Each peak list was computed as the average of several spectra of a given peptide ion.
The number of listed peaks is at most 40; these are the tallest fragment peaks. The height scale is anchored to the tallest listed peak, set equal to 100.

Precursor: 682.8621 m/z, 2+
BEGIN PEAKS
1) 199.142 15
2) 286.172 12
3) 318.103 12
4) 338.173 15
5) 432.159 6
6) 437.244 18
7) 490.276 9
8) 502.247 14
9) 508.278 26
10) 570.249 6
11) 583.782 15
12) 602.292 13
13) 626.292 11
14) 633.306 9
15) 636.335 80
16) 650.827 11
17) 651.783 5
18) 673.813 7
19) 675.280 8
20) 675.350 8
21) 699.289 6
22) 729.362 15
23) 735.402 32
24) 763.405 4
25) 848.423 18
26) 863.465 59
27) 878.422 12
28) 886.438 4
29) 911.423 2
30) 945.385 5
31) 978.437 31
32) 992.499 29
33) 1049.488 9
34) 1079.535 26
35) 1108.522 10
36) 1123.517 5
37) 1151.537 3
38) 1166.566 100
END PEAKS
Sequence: VVSSEQVQAVYR
Conf.: 99%
Molecular formula: C59H97N17O20 | Calculated monoisotopic mass: 1363.7096 Da | Explained intensity: 72% | Stretches of unproven order: Y11-R12
Peak labels:
  199.142 b2
  286.172 b3
  338.173 y2
  432.159 internal-SSEQ
  437.244 y3
  490.276 y4-H2O
  502.247 b5
  508.278 y4
  583.782 y10 2+
  633.306 y11 2+
  636.335 y5
  729.362 b7
  735.402 y6
  863.465 y7
  911.423 b9-NH3
  992.499 y8
  1079.535 y9
  1166.566 y10

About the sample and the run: The analysed material came from Zea mays. MS/MS fragmentation: CID.